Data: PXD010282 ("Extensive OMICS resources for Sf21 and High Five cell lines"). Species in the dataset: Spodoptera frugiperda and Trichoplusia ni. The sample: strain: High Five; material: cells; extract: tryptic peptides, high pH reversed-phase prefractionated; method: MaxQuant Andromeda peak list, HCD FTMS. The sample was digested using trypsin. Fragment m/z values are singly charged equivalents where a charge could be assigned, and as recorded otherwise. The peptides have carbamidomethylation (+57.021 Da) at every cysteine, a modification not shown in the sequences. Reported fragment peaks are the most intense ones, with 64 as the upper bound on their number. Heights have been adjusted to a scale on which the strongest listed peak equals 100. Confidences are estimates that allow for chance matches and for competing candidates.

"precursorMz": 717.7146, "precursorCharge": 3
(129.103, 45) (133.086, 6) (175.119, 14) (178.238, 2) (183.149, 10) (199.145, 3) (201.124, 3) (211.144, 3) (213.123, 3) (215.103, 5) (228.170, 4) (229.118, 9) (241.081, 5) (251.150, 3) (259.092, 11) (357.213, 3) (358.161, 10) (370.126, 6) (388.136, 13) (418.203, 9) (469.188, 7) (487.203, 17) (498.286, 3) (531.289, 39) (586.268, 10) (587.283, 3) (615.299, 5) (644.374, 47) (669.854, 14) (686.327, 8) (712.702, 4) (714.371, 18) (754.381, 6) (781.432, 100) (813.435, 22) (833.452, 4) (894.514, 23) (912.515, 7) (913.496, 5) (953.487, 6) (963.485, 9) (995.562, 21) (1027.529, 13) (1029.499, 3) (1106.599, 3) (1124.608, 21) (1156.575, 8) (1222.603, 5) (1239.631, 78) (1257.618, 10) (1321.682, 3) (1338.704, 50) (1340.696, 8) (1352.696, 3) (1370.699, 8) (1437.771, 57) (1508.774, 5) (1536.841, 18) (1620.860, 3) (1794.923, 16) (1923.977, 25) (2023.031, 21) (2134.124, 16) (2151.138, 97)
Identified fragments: y1 +R = 175.119 | y3 +QD = 418.203 | y4 +L = 531.289 | y5 +L = 644.374 | y6 +H = 781.432 | y7 +L = 894.514 | y8 +T = 995.562 | y8²⁺ = 498.286 | y9 +E = 1124.608 | y10 +D = 1239.631 | y11 +V = 1338.704 | y11²⁺ = 669.854 | y12 +V = 1437.771 | y13 +V = 1536.841 | y14²⁺ +E = 833.452 | y15 +E = 1794.923 | y16 +E = 1923.977 | y17 +V = 2023.031 | b2 +KV = 228.170 | b3 +E = 357.213 | b5 +EE = 615.299 | b6 +V = 714.371 | b7 +V = 813.435 | b9 +VD = 1027.529 | b10 +E = 1156.575 | b11 +T = 1257.618 | b12 +L = 1370.699 | b13²⁺ +H = 754.381 | b14 +L = 1620.860 | y9-H2O = 1106.599 | y10-NH3 = 1222.603 | y11-NH3 = 1321.682 | y16-H2O²⁺ = 953.487 | b2-NH3 = 211.144 | b12-H2O = 1352.696 | p = 2151.138 | internal-VV = 199.145 | internal-VE-CO = 201.124 | internal-VD = 215.103 | internal-VE = 229.118 | internal-EE-H2O = 241.081 | internal-LH = 251.150 | internal-EE = 259.092 | internal-VEE = 358.161 | internal-EEE-H2O = 370.126 | internal-EEE = 388.136 | internal-VEEE = 487.203
Top candidate: KVEEEVVVDETLHLLQDR
Chance of being right: 99%
Modifications: none
Chemical formula: C93H155N25O33
Monoisotopic mass: 2150.1219 Da
Matched intensity: 85%
Source protein: Monocarboxylate transporter 12-B (LOC113496399, A0A7E5VSW0)
Protein positions: 212-229
Measured neutral mass: 2150.122 Da